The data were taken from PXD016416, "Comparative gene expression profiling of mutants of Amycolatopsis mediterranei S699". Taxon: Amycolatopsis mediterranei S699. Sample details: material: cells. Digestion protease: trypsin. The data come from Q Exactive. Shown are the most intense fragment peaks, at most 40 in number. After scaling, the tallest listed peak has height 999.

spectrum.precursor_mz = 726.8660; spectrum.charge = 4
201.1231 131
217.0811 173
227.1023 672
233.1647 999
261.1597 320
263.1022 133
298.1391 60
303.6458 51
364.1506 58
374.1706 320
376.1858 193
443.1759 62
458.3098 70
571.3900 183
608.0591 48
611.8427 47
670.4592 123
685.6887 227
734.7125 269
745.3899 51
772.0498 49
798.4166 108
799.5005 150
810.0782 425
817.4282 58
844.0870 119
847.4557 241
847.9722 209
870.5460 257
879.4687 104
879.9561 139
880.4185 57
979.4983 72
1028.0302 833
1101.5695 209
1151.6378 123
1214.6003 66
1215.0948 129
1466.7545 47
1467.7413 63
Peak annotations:
458.3098	y4+
571.3900	y5+ +L
670.4592	y6+ +V
799.5005	y7+ +E
870.5460	y8+ +A
1151.6378	y11+ +GSH
611.8427	y12++ +A
1466.7545	y14+ +DE
879.4687	y16++ +YK
979.4983	y18++ +AE
1028.0302	y19++ +P
685.6887	y19+++
1101.5695	y20++ +F
734.7125	y20+++
1214.6003	y22++ +PE
810.0782	y22+++
261.1597	b2+ +LF
376.1858	b3+ +D
233.1647	a2+
217.0811	DT internal
227.1023	PE internal
263.1022	FD internal
298.1391	PAE internal
364.1506	FDT internal
374.1706	PEF internal
443.1759	DTPE internal
1215.0948	y22++ 13C
Possible identities:
  LFDTPEFPAEYKDEAGSHAEVLGLLR - almost certain
PTMs: none | Cleavages seen: 15 of 25 | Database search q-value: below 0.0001 | Protein match: NAD-dependent epimerase/dehydratase (RAM_42305, A0A9R0P5X8) | Location: 115-140 | Order not fixed by the main ion series: L1-F2, P5-E6, A9-E10, Y11-K12, D13-E14, G16-H18, G23-R26